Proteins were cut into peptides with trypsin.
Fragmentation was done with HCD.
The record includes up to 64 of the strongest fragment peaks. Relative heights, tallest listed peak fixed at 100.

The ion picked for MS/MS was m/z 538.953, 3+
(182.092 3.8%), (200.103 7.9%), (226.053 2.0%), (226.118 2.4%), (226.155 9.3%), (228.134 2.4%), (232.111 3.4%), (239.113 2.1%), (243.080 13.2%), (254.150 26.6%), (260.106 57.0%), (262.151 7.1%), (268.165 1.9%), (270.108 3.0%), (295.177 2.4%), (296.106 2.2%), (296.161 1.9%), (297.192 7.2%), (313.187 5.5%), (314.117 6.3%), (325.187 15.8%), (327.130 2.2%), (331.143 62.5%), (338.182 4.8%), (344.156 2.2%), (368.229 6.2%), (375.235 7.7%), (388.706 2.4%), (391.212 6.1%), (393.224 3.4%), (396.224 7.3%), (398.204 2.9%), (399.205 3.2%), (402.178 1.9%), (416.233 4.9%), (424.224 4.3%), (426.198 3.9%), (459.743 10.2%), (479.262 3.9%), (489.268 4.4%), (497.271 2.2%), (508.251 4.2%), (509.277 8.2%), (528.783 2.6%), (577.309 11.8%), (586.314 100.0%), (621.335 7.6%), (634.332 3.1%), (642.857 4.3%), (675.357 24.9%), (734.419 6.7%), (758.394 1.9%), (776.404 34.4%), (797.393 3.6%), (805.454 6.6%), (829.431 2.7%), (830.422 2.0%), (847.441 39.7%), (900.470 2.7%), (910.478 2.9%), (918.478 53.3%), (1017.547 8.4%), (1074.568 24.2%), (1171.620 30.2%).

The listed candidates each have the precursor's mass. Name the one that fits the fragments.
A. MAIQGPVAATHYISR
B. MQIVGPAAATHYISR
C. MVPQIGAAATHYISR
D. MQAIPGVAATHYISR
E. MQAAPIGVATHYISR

Candidate D. How many b and y ions does each candidate match? 14 for A, 11 for B, 10 for C, 18 for D and 12 for E.

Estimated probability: 99%
Ions assigned: internal QA at 200.103, internal GVA at 228.134, a2 at 232.111, internal TH at 239.113, b2-17 at 243.080, internal PGV at 254.150, b2 at 260.106, y2 at 262.151, internal IPG at 268.165, internal QAI at 313.187, b3-17 at 314.117, internal PGVA at 325.187, b3 at 331.143, y5(2+) at 338.182, y3 at 375.235, y6(2+) at 388.706, internal PGVAA at 396.224, internal THY at 402.178, y7(2+) at 424.224, y8(2+) at 459.743, internal PGVAAT at 497.271, y9(2+) at 509.277, y10-18(2+) at 528.783, y11-18(2+) at 577.309, y11(2+) at 586.314, y12(2+) at 642.857, y5 at 675.357, y6-18 at 758.394, y6 at 776.404, y7-18 at 829.431, y7-17 at 830.422, y7 at 847.441, y8-18 at 900.470, y8 at 918.478, y9 at 1017.547, y10 at 1074.568, y11 at 1171.620